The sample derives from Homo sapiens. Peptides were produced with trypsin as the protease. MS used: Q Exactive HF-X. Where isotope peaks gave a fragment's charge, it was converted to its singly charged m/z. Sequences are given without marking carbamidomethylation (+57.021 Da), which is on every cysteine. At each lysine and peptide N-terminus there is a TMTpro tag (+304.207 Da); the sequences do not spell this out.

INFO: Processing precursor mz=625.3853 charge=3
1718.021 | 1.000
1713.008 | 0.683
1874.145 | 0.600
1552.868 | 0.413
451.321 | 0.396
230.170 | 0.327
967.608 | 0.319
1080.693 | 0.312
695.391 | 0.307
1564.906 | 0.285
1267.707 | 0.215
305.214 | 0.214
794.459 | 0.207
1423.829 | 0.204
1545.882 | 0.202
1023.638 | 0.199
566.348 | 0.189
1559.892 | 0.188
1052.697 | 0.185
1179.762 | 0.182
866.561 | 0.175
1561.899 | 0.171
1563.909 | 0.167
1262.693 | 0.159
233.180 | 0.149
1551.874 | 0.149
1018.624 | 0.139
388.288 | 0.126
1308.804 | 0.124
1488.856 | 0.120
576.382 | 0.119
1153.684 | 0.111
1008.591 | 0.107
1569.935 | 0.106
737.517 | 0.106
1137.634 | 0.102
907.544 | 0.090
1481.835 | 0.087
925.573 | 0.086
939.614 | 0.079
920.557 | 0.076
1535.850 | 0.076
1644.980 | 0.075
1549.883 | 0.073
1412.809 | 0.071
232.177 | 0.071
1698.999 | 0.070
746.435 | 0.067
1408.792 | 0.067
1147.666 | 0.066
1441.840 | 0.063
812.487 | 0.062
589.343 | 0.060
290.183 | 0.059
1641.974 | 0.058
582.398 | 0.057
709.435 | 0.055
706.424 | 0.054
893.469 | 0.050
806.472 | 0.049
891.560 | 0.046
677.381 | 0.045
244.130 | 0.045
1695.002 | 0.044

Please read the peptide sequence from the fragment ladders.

The precursor, m/z 625.3853 with charge state 3+, has neutral mass 1873.134 Da.

y series, C-terminal end first, starting from the mass of water plus a proton (19.018):
y1 451.321: +432.303 = K(+304.21)
y2 566.348: +115.027 = D
y3 695.391: +129.043 = E
y4 794.459: +99.068 = V
y5 907.544: +113.085 = L/I
y6 1008.591: +101.047 = T
y7 1137.634: +129.043 = E
Last y -> MH+ (whole peptide): 736.51 = K(+304.21) with the terminal +304.21

Stepping through the b ions from the N-terminus, beginning from a proton (1.007):
b1 737.517: +736.510 = K(+304.21) with the terminal +304.21
b2 866.561: +129.044 = E
b3 967.608: +101.047 = T
b4 1080.693: +113.085 = L/I
b5 1179.762: +99.069 = V
b6 1308.804: +129.042 = E
b7 1423.829: +115.025 = D
Remaining mass between the last b ion and MH+ - H2O: 432.30 = K(+304.21)

Record: peptide KETLVEDK, matched; mass 1873.134 Da, calculated. The ladders do not distinguish L from I.

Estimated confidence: almost certain
Assigned peaks: 1874.15 -> p, 451.32 -> y1, 967.61 -> b3, 1080.69 -> b4, 695.39 -> y3, 305.21 -> cleaved tag, 794.46 -> y4, 1423.83 -> b7, 566.35 -> y2, 1052.70 -> a4, 1179.76 -> b5, 866.56 -> b2, 1308.80 -> b6, 1008.59 -> y6, 737.52 -> b1, 1137.63 -> y7, 907.54 -> y5, 939.61 -> a3, 677.38 -> y3-18